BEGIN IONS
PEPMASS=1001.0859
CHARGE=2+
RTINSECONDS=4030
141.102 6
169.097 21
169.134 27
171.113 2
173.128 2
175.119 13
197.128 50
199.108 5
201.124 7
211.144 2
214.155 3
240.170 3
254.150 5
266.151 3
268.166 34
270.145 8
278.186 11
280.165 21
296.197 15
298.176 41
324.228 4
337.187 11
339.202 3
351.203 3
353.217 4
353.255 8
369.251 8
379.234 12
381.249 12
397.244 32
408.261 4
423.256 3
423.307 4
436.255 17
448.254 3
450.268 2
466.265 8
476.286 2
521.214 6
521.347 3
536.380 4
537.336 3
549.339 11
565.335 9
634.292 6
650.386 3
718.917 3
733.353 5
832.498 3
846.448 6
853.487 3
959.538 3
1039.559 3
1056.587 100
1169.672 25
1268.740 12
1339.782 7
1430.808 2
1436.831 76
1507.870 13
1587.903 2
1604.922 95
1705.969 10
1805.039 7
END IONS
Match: VPVTPAPAVIPILVIAC[+57.0215]DR (prob. 0.99)
Formula: C92H157N23O24S
Calculated mass: 2000.1493 Da
Mass error: +4.0 ppm
Backbone bonds with an ion: 14 of 18
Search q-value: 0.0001
Source protein: Alpha-1,3-mannosyl-glycoprotein 2-beta-N-acetylglucosaminyltransferase (MGAT1, P26572)
Residues: 97-115
Precursor neutral mass: 2000.157 Da
Interpreted peaks: y(1) at 175.119, y(4) at 521.214, y(5) at 634.292, y(7) at 846.448, y(8) at 959.538, y(9) at 1056.587, y(10) at 1169.672, y(11) at 1268.740, y(12) at 1339.782, y(13) at 1436.831, y(13)(2+) at 718.917, y(14) at 1507.870, y(15) at 1604.922, y(16) at 1705.969, y(16)(2+) at 853.487, y(17) at 1805.039, b(2) at 197.128, b(3) at 296.197, b(4) at 397.244, b(6) at 565.335, b(9) at 832.498, y(9)-NH3 at 1039.559, y(15)-NH3 at 1587.903, b(3)-H2O at 278.186, b(4)-H2O at 379.234, b(5)-H2O at 476.286, a(2) at 169.134, a(4) at 369.251, a(6) at 537.336, internal-PA-CO at 141.102, internal-PA at 169.097, internal-AV at 171.113, internal-VT-CO at 173.128, internal-TP at 199.108, internal-VT at 201.124, internal-IP at 211.144, internal-PAP at 266.151, internal-PAV at 268.166, internal-TPA at 270.145, internal-PVT-H2O at 280.165, internal-PVT at 298.176, internal-IPI at 324.228, internal-PAPA at 337.187, internal-APAV at 339.202, internal-PAVI at 381.249, internal-PAPAV at 436.255, internal-PVTPA at 466.265, internal-PILVI at 536.380, internal-PAPAVI at 549.339

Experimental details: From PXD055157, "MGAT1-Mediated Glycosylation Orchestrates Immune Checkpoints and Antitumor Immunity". The sample was taken from Homo sapiens. Proteolysis: trypsin. Instrument used: Q Exactive Plus. Fragmentation used: HCD.